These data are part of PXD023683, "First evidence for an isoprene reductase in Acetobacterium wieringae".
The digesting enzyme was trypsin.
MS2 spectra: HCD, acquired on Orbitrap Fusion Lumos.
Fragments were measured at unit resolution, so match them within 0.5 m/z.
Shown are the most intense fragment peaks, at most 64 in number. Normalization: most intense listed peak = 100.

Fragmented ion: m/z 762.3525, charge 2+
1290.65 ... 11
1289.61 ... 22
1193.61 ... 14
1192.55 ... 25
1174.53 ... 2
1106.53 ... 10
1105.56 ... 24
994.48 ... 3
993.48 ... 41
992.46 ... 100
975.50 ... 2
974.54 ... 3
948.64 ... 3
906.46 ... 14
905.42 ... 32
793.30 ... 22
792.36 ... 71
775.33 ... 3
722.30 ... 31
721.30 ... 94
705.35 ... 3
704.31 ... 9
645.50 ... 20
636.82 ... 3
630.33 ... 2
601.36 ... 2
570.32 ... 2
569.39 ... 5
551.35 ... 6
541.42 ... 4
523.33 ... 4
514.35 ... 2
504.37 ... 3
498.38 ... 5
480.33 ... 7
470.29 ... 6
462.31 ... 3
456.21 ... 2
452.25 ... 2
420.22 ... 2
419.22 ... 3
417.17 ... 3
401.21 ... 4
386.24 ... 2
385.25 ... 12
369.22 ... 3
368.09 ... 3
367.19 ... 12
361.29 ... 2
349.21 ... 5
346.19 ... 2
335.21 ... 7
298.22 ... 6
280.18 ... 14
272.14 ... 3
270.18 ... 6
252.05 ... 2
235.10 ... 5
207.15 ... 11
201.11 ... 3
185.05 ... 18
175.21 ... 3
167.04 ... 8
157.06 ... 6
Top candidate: YAPSISLAPC[Carbamidomethyl]EC[Carbamidomethyl]R
Chance of being right: 99%
Not ruled out: n/a
PTMs: carbamidomethylation on C10 and carbamidomethylation on C12
Chemical formula: C64H102N18O21S2
Matched intensity: 78%
Order not fixed by the main ion series: Y1-A2, P9-E11
Matched peaks:
1290.65 ... 11 [y11 iso1]
1289.61 ... 22 [y11]
1193.61 ... 14 [y10 iso1]
1192.55 ... 25 [y10]
1174.53 ... 2 [y10-H2O]
1106.53 ... 10 [y9 iso1]
1105.56 ... 24 [y9]
994.48 ... 3 [?]
993.48 ... 41 [y8 iso1]
992.46 ... 100 [y8]
975.50 ... 2 [?]
974.54 ... 3 [y8-H2O]
948.64 ... 3 [?]
906.46 ... 14 [y7 iso1]
905.42 ... 32 [y7]
793.30 ... 22 [y6 iso1]
792.36 ... 71 [y6]
775.33 ... 3 [y6-NH3]
722.30 ... 31 [y5 iso1]
721.30 ... 94 [y5]
705.35 ... 3 [y5-NH3 iso1]
704.31 ... 9 [y5-NH3]
645.50 ... 20 [y11++]
636.82 ... 3 [?]
630.33 ... 2 [?]
601.36 ... 2 [b6-H2O]
570.32 ... 2 [?]
569.39 ... 5 [?]
551.35 ... 6 [?]
541.42 ... 4 [?]
523.33 ... 4 [?]
514.35 ... 2 [b5-H2O]
504.37 ... 3 [a5]
498.38 ... 5 [?]
480.33 ... 7 [?]
470.29 ... 6 [?]
462.31 ... 3 [?]
456.21 ... 2 [?]
452.25 ... 2 [?]
420.22 ... 2 [?]
419.22 ... 3 [b4]
417.17 ... 3 [?]
401.21 ... 4 [b4-H2O]
386.24 ... 2 [?]
385.25 ... 12 [?]
369.22 ... 3 [?]
368.09 ... 3 [?]
367.19 ... 12 [?]
361.29 ... 2 [?]
349.21 ... 5 [?]
346.19 ... 2 [?]
335.21 ... 7 [y2]
298.22 ... 6 [?]
280.18 ... 14 [?]
272.14 ... 3 [?]
270.18 ... 6 [?]
252.05 ... 2 [?]
235.10 ... 5 [b2]
207.15 ... 11 [a2]
201.11 ... 3 [?]
185.05 ... 18 [?]
175.21 ... 3 [y1]
167.04 ... 8 [?]
157.06 ... 6 [y1-H2O]